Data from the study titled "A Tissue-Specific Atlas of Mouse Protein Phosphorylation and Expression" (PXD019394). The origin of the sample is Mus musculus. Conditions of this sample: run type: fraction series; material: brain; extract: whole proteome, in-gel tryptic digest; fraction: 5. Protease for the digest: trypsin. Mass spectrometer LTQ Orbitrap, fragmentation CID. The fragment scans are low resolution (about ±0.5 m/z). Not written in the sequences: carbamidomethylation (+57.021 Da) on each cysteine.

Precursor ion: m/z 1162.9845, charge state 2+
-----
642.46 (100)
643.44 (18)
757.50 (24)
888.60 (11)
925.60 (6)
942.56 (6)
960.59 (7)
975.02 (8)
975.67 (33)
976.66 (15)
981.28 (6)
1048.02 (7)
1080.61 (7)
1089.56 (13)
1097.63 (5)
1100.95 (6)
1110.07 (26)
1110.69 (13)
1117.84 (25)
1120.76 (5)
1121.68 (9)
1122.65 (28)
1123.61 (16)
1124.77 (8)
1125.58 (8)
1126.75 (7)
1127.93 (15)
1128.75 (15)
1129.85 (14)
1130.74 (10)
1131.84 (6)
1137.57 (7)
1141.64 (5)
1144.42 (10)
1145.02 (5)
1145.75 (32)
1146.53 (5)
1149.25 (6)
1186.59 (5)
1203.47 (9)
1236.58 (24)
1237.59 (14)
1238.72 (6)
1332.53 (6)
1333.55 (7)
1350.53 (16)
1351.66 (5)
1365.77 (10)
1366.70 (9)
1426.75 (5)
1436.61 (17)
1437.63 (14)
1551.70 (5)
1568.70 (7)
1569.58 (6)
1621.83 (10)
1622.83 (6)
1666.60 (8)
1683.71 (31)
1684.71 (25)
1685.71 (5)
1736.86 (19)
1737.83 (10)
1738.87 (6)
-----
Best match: TENDEN(deam)GQAENFSMDPQLER
Probability: 80%
Other possibilities: TENDENGQ(deam)AENFSMDPQLER (5%)
Too few site-determining ions to place the modification firmly.
Protein match: Dynamin-3 (Dnm3, Q8BZ98)
Protein positions: 632-651
Precursor neutral mass: 2323.954 Da
Marked peaks, assuming the first:
- y5, 642.46
- y6 +D, 757.50
- y7 +M, 888.60
- y8 +S, 975.67
- y9 +F, 1122.65
- y10 +N, 1236.58
- y11 +E, 1365.77
- y12 +A, 1436.61
- y14 +GQ, 1621.83
- y15 +N(deam), 1736.86
- y18^2 +NDE, 1048.02
- b9, 960.59
- b10 +E, 1089.56
- b11 +N, 1203.47
- b12 +F, 1350.53
- b14 +SM, 1568.70
- b15 +D, 1683.71
- b9-H2O, 942.56
- b11-NH3, 1186.59
- b12-H2O, 1332.53
- b12-NH3, 1333.55
- b14-NH3, 1551.70
- b15-NH3, 1666.60
- y5 isotope, 643.44
- y8 isotope, 976.66
- y9 isotope, 1123.61
- y10 isotope, 1237.59
- b12 isotope, 1351.66
- y11 isotope, 1366.70
- b14 isotope, 1569.58
- y14 isotope, 1622.83
- b15 isotope, 1684.71
- y15 isotope, 1737.83